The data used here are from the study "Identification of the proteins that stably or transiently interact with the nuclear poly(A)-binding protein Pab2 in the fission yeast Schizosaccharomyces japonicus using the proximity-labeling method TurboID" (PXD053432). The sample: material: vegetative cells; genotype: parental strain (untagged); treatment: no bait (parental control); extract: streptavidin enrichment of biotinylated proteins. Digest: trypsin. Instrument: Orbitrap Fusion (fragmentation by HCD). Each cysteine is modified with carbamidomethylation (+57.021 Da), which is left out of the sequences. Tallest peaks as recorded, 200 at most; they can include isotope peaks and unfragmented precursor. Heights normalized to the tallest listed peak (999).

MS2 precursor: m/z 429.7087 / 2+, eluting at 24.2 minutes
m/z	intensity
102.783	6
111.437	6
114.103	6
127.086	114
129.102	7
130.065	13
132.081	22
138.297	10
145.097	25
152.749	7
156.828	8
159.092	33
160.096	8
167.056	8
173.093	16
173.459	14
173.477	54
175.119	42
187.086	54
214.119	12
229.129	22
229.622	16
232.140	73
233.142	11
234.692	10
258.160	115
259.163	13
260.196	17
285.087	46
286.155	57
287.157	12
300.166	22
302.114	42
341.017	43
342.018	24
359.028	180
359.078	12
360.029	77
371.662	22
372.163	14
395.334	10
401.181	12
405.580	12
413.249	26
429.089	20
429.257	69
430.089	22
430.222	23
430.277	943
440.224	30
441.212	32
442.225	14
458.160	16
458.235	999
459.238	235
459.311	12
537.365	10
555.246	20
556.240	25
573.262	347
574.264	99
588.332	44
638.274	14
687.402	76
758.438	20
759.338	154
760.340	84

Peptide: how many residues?
Residues: 7.

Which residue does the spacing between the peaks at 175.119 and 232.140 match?
The separation is 57.021, consistent with glycine (G) at residue mass 57.021.

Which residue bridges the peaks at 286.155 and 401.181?
The distance between the peaks is 115.026, which fits the residue mass of aspartate (D), 115.027.

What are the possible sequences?
VWDPEGR, probability 99%

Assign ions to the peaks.
immonium W	159.092
immonium W isotope	160.096
y1	175.119
y4^2+	229.622
y2	232.140
y2 isotope	233.142
a2	258.160
a2 isotope	259.163
b2	286.155
b2 isotope	287.157
internal WD	302.114
y6-17^2+	371.662
y6-17^2+ isotope	372.163
b3	401.181
y4-18	440.224
y4-17	441.212
y4	458.235
y4 isotope	459.238
y5-18	555.246
y5-17	556.240
y5	573.262
y5 isotope	574.264
y6	759.338
y6 isotope	760.340

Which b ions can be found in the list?
b2 and b3.

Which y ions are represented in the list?
y1, y2, y4, y5 and y6.